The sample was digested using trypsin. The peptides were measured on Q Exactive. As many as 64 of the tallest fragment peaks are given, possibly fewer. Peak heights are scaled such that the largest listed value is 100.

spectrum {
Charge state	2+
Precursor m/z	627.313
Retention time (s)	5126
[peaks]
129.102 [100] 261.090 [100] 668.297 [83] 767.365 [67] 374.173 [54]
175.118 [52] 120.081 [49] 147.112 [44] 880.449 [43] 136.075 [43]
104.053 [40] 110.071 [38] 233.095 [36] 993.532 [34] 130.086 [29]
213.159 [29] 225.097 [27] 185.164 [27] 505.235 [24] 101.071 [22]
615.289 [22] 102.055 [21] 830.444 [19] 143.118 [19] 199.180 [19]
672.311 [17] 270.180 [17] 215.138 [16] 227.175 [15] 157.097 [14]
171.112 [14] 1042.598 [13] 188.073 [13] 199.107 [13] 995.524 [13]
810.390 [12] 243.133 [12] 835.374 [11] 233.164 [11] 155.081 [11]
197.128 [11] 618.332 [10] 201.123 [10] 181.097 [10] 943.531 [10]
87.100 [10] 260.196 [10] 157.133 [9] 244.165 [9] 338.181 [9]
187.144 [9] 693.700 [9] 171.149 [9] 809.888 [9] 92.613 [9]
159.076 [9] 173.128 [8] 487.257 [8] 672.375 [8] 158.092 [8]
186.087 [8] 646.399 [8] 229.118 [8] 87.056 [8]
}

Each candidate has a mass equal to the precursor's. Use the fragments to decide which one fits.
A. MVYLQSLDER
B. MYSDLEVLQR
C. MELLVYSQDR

Final answer: C, MELLVYSQDR.

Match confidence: 99%
Interpreted peaks: [(261.09, "b2"), (668.30, "y5"), (767.37, "y6"), (374.17, "b3"), (175.12, "y1"), (880.45, "y7"), (136.08, "Y immonium"), (104.05, "M immonium"), (233.10, "a2"), (993.53, "y8"), (213.16, "internal LV"), (185.16, "internal LV-CO"), (505.24, "y4"), (101.07, "Q immonium"), (102.06, "E immonium"), (199.18, "internal LL-CO"), (215.14, "internal EL-CO"), (227.18, "internal LL"), (243.13, "internal EL"), (487.26, "b4"), (158.09, "y1-NH3")]